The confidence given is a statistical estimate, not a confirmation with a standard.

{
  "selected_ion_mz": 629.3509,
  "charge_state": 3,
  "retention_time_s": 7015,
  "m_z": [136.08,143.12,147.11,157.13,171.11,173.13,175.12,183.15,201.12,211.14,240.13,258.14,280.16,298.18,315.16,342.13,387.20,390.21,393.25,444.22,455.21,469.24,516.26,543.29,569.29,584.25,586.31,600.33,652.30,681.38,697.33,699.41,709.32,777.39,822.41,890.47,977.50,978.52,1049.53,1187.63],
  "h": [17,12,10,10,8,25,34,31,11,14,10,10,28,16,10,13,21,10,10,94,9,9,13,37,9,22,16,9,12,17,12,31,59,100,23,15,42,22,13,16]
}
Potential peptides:
#1 VSQLTGIPLSIFSVGPDR - secure, 99%
Calculated monoisotopic mass: 1885.0309 Da
Mass error: -0.0 ppm
Share of listed intensity explained: 64%
Protein: Adenylosuccinate synthetase (purA, A0ABM5M3I2)
Residues the ladder does not order: V1-Q3, L4-G6, P8-L9, F12-S13, P16-D17
Marked peaks:
- 173.13: int. LS-CO
- 175.12: y1
- 183.15: int. IP-CO
- 201.12: int. LS
- 211.14: int. IP
- 280.16: int. PLS-H2O
- 298.18: int. PLS
- 315.16: b3
- 387.20: y3
- 444.22: y4
- 543.29: y5
- 569.29: b6-NH3
- 586.31: b6
- 681.38: b7-H2O
- 699.41: b7
- 777.39: y7
- 890.47: y8
- 977.50: y9
- 1187.63: y11
Another precursor seems to contribute: GLSIPEDLEIIGFDNTR/3 at m/z 630.33, with b2 171.11, b3 258.14, y3 390.21, y5 652.30, y6 709.32, y7 822.41

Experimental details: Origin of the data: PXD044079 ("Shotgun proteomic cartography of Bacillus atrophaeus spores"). Sample source (organism): Bacillus atrophaeus ATCC 9372. Sample conditions: strain: ATCC 9372; material: spores; extract: SDS-PAGE single band, trypsin digest. The digestion used trypsin. Run on Q Exactive HF.